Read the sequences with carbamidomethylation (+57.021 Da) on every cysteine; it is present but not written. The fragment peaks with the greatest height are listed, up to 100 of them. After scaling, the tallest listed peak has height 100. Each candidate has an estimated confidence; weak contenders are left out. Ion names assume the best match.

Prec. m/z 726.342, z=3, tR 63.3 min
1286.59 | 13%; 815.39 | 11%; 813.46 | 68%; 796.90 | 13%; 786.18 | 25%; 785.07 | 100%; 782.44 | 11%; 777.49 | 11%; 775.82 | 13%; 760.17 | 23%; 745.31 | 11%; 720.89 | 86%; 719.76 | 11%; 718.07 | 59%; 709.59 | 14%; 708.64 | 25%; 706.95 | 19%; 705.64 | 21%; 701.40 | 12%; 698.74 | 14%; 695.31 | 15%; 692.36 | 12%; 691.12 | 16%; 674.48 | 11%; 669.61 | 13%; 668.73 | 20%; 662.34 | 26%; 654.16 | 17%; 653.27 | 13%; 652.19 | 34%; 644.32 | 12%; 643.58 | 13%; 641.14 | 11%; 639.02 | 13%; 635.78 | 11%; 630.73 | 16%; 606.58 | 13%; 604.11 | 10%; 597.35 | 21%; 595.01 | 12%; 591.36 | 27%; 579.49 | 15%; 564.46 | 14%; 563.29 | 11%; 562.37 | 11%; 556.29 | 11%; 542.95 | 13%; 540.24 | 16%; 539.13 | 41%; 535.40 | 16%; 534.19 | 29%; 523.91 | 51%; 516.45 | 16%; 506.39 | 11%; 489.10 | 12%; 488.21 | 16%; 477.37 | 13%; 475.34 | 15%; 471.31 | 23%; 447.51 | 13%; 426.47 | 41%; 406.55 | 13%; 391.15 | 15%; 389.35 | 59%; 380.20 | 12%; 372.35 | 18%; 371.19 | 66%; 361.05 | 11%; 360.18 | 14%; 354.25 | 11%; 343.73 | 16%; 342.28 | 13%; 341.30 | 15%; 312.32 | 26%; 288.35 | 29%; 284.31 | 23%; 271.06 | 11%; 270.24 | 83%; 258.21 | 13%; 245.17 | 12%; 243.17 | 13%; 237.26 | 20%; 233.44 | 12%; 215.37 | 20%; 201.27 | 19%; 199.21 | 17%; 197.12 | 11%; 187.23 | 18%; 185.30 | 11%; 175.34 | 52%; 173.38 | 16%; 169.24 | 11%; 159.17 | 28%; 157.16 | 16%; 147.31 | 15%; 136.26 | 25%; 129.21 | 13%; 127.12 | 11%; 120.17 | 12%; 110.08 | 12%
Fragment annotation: y(1) +R (175.34) | y(2) +H (312.32) | y(3) +N (426.47) | y(4) +L (539.13) | y(5) +L (652.19) | y(10)²⁺ (643.58) | y(13)²⁺ +PGE (785.07) | y(13)³⁺ (523.91) | y(14)²⁺ +G (813.46) | b(3) +SSL (288.35) | b(4) +T (389.35) | b(10)²⁺ (475.34) | a(2) (147.31) | b(3)-H2O or y(4)²⁺ (270.24) | Imm-H (110.08) | Imm-Y (136.26) | Imm-W (159.17) | y(4) 13C (540.24) | y(5) 13C (653.27)
Matches:
1. SSLTYGPGEGTWCELLNHR	high, 99%
Chemical formula: C94H141N27O31S; Calculated monoisotopic mass: 2176.0008 Da; Intensity explained: 34%; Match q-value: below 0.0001; Order not fixed by the main ion series: S1-L3, P7-E9, T11-E14

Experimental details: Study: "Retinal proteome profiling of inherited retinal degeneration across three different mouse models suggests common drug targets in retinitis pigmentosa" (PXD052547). Taxon: Mus musculus. Conditions of this sample: material: retina; genotype: RhoP23H/WT heterozygous; health: retinitis pigmentosa model (autosomal dominant). Enzymatic digestion was performed using trypsin. Instrument: Orbitrap Fusion Lumos (fragmentation by HCD). Low-resolution MS/MS; allow 0.5 m/z on fragment masses.